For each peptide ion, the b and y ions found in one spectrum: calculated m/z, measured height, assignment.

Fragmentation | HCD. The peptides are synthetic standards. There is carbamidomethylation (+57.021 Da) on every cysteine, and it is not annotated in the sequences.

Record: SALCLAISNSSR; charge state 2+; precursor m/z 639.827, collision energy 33
* 159.0764:150 <b2>
* 175.1190:50 <y1>
* 262.1510:30 <y2>
* 272.1605:180 <b3>
* 349.1830:50 <y3>
* 432.1911:120 <b4>
* 463.2259:110 <y4>
* 504.2506:40 <y9(2+)>
* 545.2752:40 <b5>
* 550.2579:600 <y5>
* 616.3123:70 <b6>
* 663.3420:550 <y6>
* 734.3792:1000 <y7>
* 847.4632:600 <y8>
* 1007.4938:480 <y9>
* 1120.5779:60 <y10>

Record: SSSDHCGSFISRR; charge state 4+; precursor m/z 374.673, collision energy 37
* 175.0713:150 <b2>
* 175.1190:790 <y1>
* 266.1717:80 <y4(2+)>
* 339.7059:80 <y5(2+)>
* 373.8541:350 <y9(3+)>
* 383.2219:100 <y6(2+)>
* 411.7327:450 <y7(2+)>
* 418.2521:130 <y3>
* 491.7480:1000 <y8(2+)>
* 531.3362:40 <y4>
* 560.2775:230 <y9(2+)>
* 617.7909:30 <y10(2+)>
* 765.4366:30 <y6>
* 822.4581:60 <y7>

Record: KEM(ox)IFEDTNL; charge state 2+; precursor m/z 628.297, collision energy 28
* 132.1019:400 <y1>
* 246.1448:680 <y2>
* 333.1700:80 <b5(2+)>
* 347.1925:130 <y3>
* 397.6913:90 <b6(2+)>
* 405.1802:220 <b3>
* 455.2048:110 <b7(2+)>
* 518.2643:910 <b4>
* 562.7501:90 <b9(2+)>
* 665.3327:870 <b5>
* 794.3753:840 <b6>
* 909.4022:1000 <b7>
* 1010.4500:520 <b8>
* 1124.4928:540 <b9>

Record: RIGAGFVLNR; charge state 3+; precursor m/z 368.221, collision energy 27
* 175.1190:120 <y1>
* 201.6266:20 <y3(2+)>
* 251.1608:40 <y4(2+)>
* 289.1619:230 <y2>
* 327.2139:30 <b3>
* 398.2510:80 <b4>
* 402.2459:1000 <y3>
* 455.2725:630 <b5>
* 501.3144:430 <y4>
* 602.3409:630 <b6>
* 648.3828:30 <y5>
* 701.4093:70 <b7>
* 705.4042:10 <y6>

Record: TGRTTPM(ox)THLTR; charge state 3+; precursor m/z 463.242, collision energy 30
* 159.0764:22 <b2>
* 175.1190:152 <y1>
* 259.1401:65 <b5(2+)>
* 263.6584:609 <y4(2+)>
* 276.1666:304 <y2>
* 307.6665:391 <b6(2+)>
* 314.1823:239 <y5(2+)>
* 315.1775:65 <b3>
* 381.1842:130 <b7(2+)>
* 389.2507:1000 <y3>
* 416.2252:65 <b4>
* 486.7502:130 <y8(2+)>
* 500.2375:109 <b9(2+)>
* 517.2729:565 <b5>
* 526.3096:761 <y4>
* 556.7795:43 <b10(2+)>
* 627.3573:587 <y5>
* 643.8353:43 <y11(2+)>
* 761.3610:130 <b7>
* 774.3927:65 <y6>
* 862.4088:109 <b8>
* 871.4454:43 <y7>

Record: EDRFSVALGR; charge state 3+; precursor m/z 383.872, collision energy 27
* 173.1159:30 <y3(2+)>
* 175.1190:100 <y1>
* 208.6344:30 <y4(2+)>
* 232.1404:350 <y2>
* 318.1428:10 <b5(2+)>
* 345.2245:580 <y3>
* 401.1779:30 <b3>
* 416.2616:1000 <y4>
* 453.2694:30 <y8(2+)>
* 510.7829:50 <y9(2+)>
* 515.3300:90 <y5>
* 548.2463:30 <b4>
* 602.3621:20 <y6>
* 635.2784:260 <b5>
* 734.3468:100 <b6>
* 805.3839:40 <b7>

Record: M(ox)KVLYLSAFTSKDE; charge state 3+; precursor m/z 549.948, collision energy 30
* 148.0604:290 <y1>
* 263.0874:60 <y2>
* 276.1376:80 <b2>
* 290.1347:30 <y5(2+)>
* 326.1804:40 <b5(2+)>
* 363.6689:220 <y6(2+)>
* 375.2061:90 <b3>
* 382.7224:30 <b6(2+)>
* 391.1823:270 <y3>
* 399.1874:60 <y7(2+)>
* 426.2384:100 <b7(2+)>
* 461.7570:40 <b8(2+)>
* 478.2144:540 <y4>
* 488.2901:150 <b4>
* 579.2620:1000 <y5>
* 651.3535:630 <b5>
* 726.3304:710 <y6>
* 764.4375:260 <b6>
* 797.3676:240 <y7>
* 851.4695:130 <b7>
* 884.3996:290 <y8>
* 922.5067:180 <b8>